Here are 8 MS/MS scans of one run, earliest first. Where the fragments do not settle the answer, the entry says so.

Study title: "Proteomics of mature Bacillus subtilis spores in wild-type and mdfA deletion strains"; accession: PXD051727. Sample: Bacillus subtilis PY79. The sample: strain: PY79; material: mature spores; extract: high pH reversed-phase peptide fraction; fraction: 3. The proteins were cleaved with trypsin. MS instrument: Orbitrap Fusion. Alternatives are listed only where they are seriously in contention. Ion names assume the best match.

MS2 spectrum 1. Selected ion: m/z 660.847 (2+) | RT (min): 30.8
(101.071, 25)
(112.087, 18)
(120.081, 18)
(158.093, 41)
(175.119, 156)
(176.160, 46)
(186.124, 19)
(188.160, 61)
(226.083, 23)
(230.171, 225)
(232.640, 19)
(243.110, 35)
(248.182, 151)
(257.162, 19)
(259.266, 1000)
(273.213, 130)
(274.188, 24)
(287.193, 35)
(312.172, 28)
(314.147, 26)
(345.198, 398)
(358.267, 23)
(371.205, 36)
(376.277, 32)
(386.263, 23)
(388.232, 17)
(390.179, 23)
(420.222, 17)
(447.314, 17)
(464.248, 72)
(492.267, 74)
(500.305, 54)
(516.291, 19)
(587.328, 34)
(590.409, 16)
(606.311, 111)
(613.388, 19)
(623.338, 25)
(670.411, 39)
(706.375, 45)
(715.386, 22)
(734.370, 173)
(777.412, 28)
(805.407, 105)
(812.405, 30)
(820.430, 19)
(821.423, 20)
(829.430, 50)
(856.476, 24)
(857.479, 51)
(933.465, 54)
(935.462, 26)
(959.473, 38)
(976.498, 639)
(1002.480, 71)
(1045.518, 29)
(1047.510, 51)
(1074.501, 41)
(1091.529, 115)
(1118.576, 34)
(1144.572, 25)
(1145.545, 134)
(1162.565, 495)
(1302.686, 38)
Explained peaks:
101.071,imm. Q
112.087,imm. R-NH3
120.081,imm. F
158.093,y1-NH3
175.119,y1
230.171,intact tag
257.162,y2-NH3
274.188,y2
314.147,internal NQA
345.198,b1
371.205,y3-NH3
388.232,y3
390.179,internal FNQ
492.267,b2
516.291,y4
587.328,y5
606.311,b3
706.375,a4
715.386,y6
734.370,b4
777.412,a5
805.407,b5
812.405,y7-NH3
829.430,y7
933.465,b6
959.473,y8-NH3
976.498,y8
1047.510,b7
Proposed peptides:
- (tmt)-N(deam)FNQAQNVR - high
Protein match: Transcription termination/antitermination protein NusA (nusA, P32727)
Position in protein: 38-46
Neutral mass: 1319.679 Da

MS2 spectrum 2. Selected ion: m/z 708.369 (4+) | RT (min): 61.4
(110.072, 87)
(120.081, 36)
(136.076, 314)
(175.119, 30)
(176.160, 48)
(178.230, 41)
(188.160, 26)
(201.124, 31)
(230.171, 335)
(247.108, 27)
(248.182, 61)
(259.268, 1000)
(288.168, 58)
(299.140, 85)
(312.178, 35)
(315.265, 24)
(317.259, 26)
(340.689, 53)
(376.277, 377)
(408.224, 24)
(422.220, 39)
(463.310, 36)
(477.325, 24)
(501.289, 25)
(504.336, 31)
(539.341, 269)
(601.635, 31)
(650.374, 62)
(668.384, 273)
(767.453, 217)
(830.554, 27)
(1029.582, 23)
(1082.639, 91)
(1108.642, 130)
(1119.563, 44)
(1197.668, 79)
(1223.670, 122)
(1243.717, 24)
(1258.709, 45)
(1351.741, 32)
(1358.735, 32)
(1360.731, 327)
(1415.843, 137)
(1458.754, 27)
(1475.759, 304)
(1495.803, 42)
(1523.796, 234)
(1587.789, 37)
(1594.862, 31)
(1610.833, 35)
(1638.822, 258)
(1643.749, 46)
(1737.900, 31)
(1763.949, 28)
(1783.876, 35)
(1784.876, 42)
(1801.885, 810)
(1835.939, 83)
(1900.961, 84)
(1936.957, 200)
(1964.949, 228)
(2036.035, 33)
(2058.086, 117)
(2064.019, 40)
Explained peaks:
110.072,imm. H
136.076,imm. Y
230.171,intact tag
299.140,a2
376.277,y1
539.341,y2
650.374,y3-H2O
668.384,y3
767.453,y4
830.554,internal DK(tmt)K(tmt)
1029.582,y6
1495.803,a8
1523.796,b8
1783.876,b10-H2O
1784.876,b10-H2O isotope
1801.885,b10
1936.957,a11
1964.949,b11
2036.035,a12
2064.019,b12
Proposed peptides:
- YYDHDK(tmt)K(tmt)DYDYVVEYK(tmt) - fairly high
Protein match: Spore coat protein C (cotC, P07790)
Position in protein: 45-60
Neutral mass: 2829.447 Da

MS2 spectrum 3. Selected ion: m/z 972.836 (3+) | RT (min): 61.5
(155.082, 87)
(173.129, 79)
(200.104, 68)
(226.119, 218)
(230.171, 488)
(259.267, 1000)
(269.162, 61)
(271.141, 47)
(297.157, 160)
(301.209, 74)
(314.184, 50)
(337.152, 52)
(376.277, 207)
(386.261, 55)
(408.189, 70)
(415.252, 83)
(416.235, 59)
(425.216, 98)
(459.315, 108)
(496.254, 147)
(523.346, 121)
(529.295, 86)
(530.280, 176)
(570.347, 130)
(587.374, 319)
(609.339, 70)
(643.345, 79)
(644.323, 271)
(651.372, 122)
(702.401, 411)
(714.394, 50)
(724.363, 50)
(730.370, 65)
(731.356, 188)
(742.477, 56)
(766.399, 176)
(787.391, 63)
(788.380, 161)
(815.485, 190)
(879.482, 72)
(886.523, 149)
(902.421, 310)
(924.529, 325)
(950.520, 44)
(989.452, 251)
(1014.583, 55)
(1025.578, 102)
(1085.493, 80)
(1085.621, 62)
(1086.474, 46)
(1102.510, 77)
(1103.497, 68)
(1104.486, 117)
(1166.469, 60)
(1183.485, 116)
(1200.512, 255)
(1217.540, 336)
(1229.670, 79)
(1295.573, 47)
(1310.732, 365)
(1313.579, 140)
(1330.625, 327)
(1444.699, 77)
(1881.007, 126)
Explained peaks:
200.104,internal GAA
226.119,internal PGA
230.171,intact tag
271.141,internal AAQ
297.157,internal PGAA
301.209,b1
376.277,y1
415.252,b2
425.216,internal PGAAQ
459.315,y2-CH4SO
496.254,internal PGAAQA
530.280,b3
587.374,y3-CH4SO
644.323,b4
651.372,y3
702.401,y4-CH4SO
731.356,b5
766.399,y4
788.380,b6
815.485,y5-CH4SO
879.482,y5
886.523,y6-CH4SO
902.421,b7
950.520,y6
989.452,b8
1014.583,y7-CH4SO
1085.493,b9-H2O
1085.621,y8-CH4SO
1086.474,b9-NH3
1103.497,b9
1200.512,b10-NH3
1217.540,b10
1310.732,y11-CH4SO
1330.625,b11
Proposed peptides:
- (tmt)-ANN(deam)NSGNSNNLLVPGAAQAIDQM(ox)K(tmt) - low
- (tmt)-AN(deam)NNSGNSNNLLVPGAAQAIDQM(ox)K(tmt) - very low
- (tmt)-ANNN(deam)SGNSNNLLVPGAAQAIDQM(ox)K(tmt) - very low
The fragments leave the site open.
Protein match: Small, acid-soluble spore protein A (sspA, P04831)
Position in protein: 2-25
Neutral mass: 2915.486 Da

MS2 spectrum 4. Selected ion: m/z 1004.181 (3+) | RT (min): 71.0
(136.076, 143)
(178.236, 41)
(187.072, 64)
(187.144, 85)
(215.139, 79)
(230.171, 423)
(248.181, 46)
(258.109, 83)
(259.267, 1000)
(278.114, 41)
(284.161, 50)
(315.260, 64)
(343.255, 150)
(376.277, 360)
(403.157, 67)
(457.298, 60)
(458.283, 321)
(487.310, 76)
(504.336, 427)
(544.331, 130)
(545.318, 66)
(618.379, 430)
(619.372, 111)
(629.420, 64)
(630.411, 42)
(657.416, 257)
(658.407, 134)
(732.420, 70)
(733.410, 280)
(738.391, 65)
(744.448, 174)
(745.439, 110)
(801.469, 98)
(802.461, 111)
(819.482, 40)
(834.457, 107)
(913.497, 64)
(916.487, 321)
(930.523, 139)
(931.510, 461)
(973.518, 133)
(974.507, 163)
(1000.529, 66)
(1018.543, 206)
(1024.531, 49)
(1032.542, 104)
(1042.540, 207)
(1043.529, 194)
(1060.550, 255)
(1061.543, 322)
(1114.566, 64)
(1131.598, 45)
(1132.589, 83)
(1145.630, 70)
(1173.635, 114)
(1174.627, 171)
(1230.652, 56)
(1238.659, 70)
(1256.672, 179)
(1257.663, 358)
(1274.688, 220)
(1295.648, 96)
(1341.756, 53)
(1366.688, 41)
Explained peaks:
136.076,imm. Y
187.072,internal GE
187.144,internal IT-CO
215.139,internal IT
230.171,intact tag
258.109,internal GEA
278.114,internal YN
315.260,a1
343.255,b1
376.277,y1
457.298,b2
487.310,y2-NH3
504.336,y2
544.331,b3
618.379,y3
629.420,a4
657.416,b4
733.410,y4
744.448,b5
801.469,b6
834.457,y5
913.497,y6-H2O
931.510,y6
973.518,b8
1000.529,y7-H2O
1018.543,y7
1042.540,b9-H2O
1043.529,b9-NH3
1060.550,b9
1114.566,y8-H2O
1132.589,y8
1173.635,b10
1256.672,b11-H2O
1257.663,b11-NH3
1274.688,b11
1295.648,y9
1366.688,y10
Proposed peptides:
- (tmt)-INSISGN(deam)GSITIGEAAYNSPTN(deam)NQK(tmt) - medium
- (tmt)-INSISGN(deam)GSITIGEAAYNSPTNN(deam)QK(tmt) - very low
The fragments leave the site open.
Protein match: Uncharacterized protein YdgB (ydgB, P96700)
Position in protein: 13-37
Neutral mass: 3009.521 Da

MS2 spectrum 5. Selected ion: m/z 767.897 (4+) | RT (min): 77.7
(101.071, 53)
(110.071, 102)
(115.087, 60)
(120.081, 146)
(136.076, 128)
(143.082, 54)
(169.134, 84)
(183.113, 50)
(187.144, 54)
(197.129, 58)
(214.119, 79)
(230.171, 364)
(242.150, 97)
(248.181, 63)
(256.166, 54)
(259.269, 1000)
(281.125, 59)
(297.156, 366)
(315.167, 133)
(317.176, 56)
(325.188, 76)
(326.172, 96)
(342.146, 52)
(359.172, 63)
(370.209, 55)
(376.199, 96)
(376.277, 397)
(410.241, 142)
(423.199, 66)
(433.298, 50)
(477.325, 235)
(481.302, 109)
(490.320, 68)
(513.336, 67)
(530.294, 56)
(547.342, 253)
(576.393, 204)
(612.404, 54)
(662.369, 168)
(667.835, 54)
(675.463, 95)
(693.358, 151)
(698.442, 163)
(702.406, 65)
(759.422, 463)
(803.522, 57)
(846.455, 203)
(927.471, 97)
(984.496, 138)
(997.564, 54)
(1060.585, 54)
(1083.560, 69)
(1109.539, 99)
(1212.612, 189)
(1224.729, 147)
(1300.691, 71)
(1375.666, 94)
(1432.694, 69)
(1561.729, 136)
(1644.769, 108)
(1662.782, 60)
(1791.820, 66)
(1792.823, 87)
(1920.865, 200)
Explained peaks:
101.071,imm. Q
110.071,imm. H
120.081,imm. F
136.076,imm. Y
230.171,intact tag
325.188,internal PVQ
376.277,y1
423.199,internal HGVE
477.325,y2
530.294,b2
576.393,y3
675.463,y4
693.358,b3
803.522,y5
846.455,y13^2
927.471,b5
984.496,b6
1083.560,b7
1212.612,b8
1375.666,b9
1432.694,b10
1561.729,b11
1644.769,b12-H2O
1662.782,b12
1791.820,b13
1792.823,b13 isotope
1920.865,b14
Proposed peptides:
- (tmt)-HYYPHGVEYGETEEFPVQVVTK(tmt) selected as M+2 - high
Protein match: Uncharacterized protein YlbA (ylbA, O34743)
Position in protein: 82-103
Neutral mass: 3067.559 Da (M+2 peak)

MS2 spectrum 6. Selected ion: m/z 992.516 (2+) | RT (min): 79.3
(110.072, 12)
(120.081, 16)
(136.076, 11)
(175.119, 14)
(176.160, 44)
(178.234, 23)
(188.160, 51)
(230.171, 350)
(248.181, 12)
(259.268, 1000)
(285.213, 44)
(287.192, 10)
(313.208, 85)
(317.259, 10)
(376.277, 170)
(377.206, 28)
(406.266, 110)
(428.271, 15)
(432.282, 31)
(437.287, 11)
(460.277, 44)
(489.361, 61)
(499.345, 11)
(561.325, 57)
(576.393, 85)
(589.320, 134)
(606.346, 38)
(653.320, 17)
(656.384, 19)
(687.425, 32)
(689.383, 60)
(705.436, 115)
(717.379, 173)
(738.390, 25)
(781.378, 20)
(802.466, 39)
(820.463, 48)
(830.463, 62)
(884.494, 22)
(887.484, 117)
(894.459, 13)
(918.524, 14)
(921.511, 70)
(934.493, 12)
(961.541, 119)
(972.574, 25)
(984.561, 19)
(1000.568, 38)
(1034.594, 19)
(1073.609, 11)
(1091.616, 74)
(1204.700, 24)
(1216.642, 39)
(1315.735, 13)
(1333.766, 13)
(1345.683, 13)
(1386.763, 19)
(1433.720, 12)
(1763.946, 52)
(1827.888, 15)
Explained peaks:
120.081,imm. F
136.076,imm. Y
175.119,y1
230.171,intact tag
428.271,b2
499.345,a3
656.384,b4
884.494,b6
Proposed peptides:
- (tmt)-PTVEVEVYTETGAFGR - low
Neutral mass: 1983.017 Da

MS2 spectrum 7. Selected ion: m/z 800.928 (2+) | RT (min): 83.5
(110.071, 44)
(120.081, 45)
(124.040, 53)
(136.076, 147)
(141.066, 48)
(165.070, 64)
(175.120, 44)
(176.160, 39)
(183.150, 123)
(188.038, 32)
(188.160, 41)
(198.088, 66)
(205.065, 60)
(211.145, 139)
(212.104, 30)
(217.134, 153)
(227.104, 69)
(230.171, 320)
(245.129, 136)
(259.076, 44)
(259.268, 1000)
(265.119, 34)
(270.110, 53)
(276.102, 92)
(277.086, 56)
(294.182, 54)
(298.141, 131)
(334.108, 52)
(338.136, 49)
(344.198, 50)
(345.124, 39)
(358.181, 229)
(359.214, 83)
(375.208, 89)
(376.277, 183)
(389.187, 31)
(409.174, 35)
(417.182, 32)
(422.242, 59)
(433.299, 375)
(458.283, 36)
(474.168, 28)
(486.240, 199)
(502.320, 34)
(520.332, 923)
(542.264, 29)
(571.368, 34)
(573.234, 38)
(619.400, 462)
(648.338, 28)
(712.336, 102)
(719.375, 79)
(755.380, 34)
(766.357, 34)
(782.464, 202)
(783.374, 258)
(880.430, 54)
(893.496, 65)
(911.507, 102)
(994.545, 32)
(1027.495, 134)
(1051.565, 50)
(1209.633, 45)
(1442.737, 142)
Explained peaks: nothing assigned
Proposed peptides: no confident match
Neutral mass: 1599.841 Da

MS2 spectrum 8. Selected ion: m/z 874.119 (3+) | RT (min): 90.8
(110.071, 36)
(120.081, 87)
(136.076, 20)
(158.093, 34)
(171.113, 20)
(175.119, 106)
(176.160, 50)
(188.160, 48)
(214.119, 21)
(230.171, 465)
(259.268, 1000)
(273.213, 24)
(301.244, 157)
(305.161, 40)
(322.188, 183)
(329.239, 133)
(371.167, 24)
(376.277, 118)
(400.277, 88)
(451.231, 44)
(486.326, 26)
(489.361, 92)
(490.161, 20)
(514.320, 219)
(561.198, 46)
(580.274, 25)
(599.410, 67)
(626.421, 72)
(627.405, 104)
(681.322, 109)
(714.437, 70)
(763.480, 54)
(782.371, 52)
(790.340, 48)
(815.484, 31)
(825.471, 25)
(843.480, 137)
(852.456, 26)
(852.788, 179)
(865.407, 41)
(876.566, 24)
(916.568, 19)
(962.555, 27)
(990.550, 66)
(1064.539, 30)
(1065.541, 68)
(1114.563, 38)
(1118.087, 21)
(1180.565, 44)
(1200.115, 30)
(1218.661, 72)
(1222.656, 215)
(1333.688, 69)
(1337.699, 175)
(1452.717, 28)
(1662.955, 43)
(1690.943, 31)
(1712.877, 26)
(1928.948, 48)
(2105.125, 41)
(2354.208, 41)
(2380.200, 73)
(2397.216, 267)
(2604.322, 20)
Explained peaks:
120.081,imm. F
158.093,y1-NH3
175.119,y1
230.171,intact tag
301.244,a1
305.161,y2-NH3
322.188,y2
329.239,b1
400.277,b2
451.231,y3
486.326,a3
514.320,b3
580.274,y4
599.410,a4
627.405,b4
681.322,y5
714.437,b5
782.371,y6
815.484,a6
825.471,b6-H2O
843.480,b6
852.456,precursor-CH4SO^3
852.788,precursor-CH4SO^3 isotope
865.407,y7-CH4SO
962.555,a7
990.550,b7
1218.661,b9
1333.688,b10
1337.699,y9-CH4SO
1452.717,y10-CH4SO
1662.955,a11
1690.943,b11
1712.877,y12-CH4SO
1928.948,y14-CH4SO
2105.125,b15-CH4SO
Proposed peptides:
- (tmt)-VANISEFLDDK(tmt)M(ox)TTEEFR selected as M+1 - high
Protein match: Lipoate-protein ligase LplJ (lplJ, O07608)
Position in protein: 182-199
Neutral mass: 2619.335 Da (M+1 peak)